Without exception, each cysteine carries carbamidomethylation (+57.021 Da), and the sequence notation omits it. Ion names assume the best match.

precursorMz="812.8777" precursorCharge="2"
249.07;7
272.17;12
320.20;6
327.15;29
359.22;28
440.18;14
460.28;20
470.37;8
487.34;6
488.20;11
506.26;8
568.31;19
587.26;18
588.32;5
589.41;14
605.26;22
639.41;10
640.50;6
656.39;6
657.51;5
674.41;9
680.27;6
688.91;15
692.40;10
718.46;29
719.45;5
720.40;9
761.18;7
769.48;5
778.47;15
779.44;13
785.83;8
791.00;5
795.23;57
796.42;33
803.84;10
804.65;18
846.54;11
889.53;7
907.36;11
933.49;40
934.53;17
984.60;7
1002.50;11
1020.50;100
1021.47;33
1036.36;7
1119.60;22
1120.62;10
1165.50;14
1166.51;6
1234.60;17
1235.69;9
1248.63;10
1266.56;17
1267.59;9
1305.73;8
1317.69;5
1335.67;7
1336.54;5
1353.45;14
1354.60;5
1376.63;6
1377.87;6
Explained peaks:
272.17,y2 +PR
359.22,y3 +S
460.28,y4 +T
589.41,y5 +E
718.46,y6 +E
846.54,y7 +Q
933.49,y8 +S
1020.50,y9 +S
1119.60,y10 +V
1234.60,y11 +D
1305.73,y12 +A
1376.63,y13 +A
688.91,y13^2+
249.07,b2 +TF
320.20,b3 +A
506.26,b5 +AD
605.26,b6 +V
692.40,b7 +S
779.44,b8 +S
907.36,b9 +Q
1036.36,b10 +E
1165.50,b11 +E
1266.56,b12 +T
1002.50,y9-H2O
488.20,b5-H2O
587.26,b6-H2O
674.41,b7-H2O
889.53,b9-H2O
1248.63,b12-H2O
1335.67,b13-H2O
803.84,prec-H2O^2+
719.45,y6 isotope
934.53,y8 isotope
1021.47,y9 isotope
1120.62,y10 isotope
1166.51,b11 isotope
1235.69,y11 isotope
1267.59,b12 isotope
Interpretation: TFAADVSSQEETSPR (99%)
Elemental formula: C67H105N19O28 | Theoretical neutral mass: 1623.7376 Da | Share of listed intensity explained: 66% | Cleavages seen: 12 of 14 | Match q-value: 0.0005 | From protein: Isochorismate synthase DhbC (dhbC, P45744) | Residues: 178-192 | Species: Bacillus subtilis | Measured neutral mass: 1623.741 Da | Cleavage: one end was not made by the enzyme | Order taken from the database: T1-F2, P14-R15

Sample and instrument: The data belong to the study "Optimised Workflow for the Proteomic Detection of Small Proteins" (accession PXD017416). Sample source (organism): Bacillus subtilis subsp. subtilis str. 168. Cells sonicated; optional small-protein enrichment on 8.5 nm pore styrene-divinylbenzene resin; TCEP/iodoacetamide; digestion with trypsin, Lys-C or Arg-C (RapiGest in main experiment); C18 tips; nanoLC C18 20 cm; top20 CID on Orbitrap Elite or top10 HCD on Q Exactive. Sample details: strain: 168 trp+; material: cells; extract: trypsin digest; method: LTQ Orbitrap Elite, CID. Protease: trypsin. MS/MS fragmentation: CID. MS2 resolution: low (0.5 m/z tolerance).